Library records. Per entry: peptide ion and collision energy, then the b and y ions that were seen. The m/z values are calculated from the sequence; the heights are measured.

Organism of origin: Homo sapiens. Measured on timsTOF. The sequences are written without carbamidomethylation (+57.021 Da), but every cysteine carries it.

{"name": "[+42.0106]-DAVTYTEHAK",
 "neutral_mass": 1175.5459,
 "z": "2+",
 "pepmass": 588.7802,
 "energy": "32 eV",
 "msms": {"229.08": [227, "b2"],"328.15": [75, "b3"],"355.21": [77, "y3"],"429.20": [100, "b4"],"484.25": [75, "y4"],"585.30": [166, "y5"],"592.26": [27, "b5"],"693.31": [25, "b6"],"748.36": [279, "y6"],"849.41": [999, "y7"],"948.48": [200, "y8"],"959.41": [21, "b8"],"1019.52": [18, "y9"],"1030.45": [37, "b9"]}}

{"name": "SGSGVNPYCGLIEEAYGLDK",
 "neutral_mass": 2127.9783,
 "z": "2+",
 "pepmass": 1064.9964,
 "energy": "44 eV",
 "msms": {"262.14": [776, "y2"],"388.18": [999, "b5"],"432.25": [853, "y4"],"502.23": [784, "b6"],"595.31": [999, "y5"],"599.28": [661, "b7"],"666.35": [738, "y6"],"762.34": [561, "b8"],"795.39": [400, "y7"],"922.37": [284, "b9"],"924.43": [269, "y8"],"1037.52": [300, "y9"],"1092.48": [353, "b11"],"1205.56": [569, "b12"],"1207.62": [269, "y11"],"1367.65": [192, "y12"],"1627.77": [630, "y14"]}}

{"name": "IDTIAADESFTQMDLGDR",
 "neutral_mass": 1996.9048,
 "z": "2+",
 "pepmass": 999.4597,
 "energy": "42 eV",
 "msms": {"290.15": [400, "y2"],"330.17": [254, "b3"],"347.17": [538, "y3"],"443.25": [630, "b4"],"460.25": [446, "y4"],"514.29": [853, "b5"],"575.28": [792, "y5"],"585.32": [269, "b6"],"700.35": [999, "b7"],"706.32": [684, "y6"],"829.39": [876, "b8"],"834.38": [392, "y7"],"916.43": [699, "b9"],"935.43": [669, "y8"],"1063.49": [561, "b10"],"1082.49": [615, "y9"],"1164.54": [177, "b11"],"1169.53": [369, "y10"],"1292.60": [400, "b12"],"1298.57": [300, "y11"],"1413.60": [361, "y12"],"1538.67": [277, "b14"],"1555.67": [207, "y14"]}}

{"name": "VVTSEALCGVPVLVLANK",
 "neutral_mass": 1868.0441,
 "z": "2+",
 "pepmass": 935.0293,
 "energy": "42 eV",
 "msms": {"261.16": [265, "y2"],"300.19": [248, "b3"],"332.19": [413, "y3"],"387.22": [227, "b4"],"445.28": [338, "y4"],"516.27": [378, "b5"],"544.35": [192, "y5"],"587.30": [321, "b6"],"657.43": [124, "y6"],"700.39": [216, "b7"],"756.50": [238, "y7"],"853.55": [999, "y8"],"860.42": [124, "b8"],"917.44": [116, "b9"],"952.62": [116, "y9"],"1009.64": [265, "y10"],"1016.51": [257, "b10"],"1169.67": [230, "y11"],"1212.63": [124, "b12"],"1282.76": [100, "y12"],"1325.71": [86, "b13"],"1353.79": [154, "y13"],"1537.87": [194, "b15"]}}

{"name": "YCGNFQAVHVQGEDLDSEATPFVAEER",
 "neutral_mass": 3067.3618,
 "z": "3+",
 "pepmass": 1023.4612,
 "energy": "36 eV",
 "msms": {"381.12": [769, "b3"],"474.74": [812, "y8++"],"510.26": [345, "y9++"],"642.23": [208, "b5"],"847.43": [999, "y7"],"940.40": [208, "b8"],"1019.52": [280, "y9"],"1025.43": [338, "b18++"],"1111.48": [654, "b20++"],"1373.14": [647, "y25++"]}}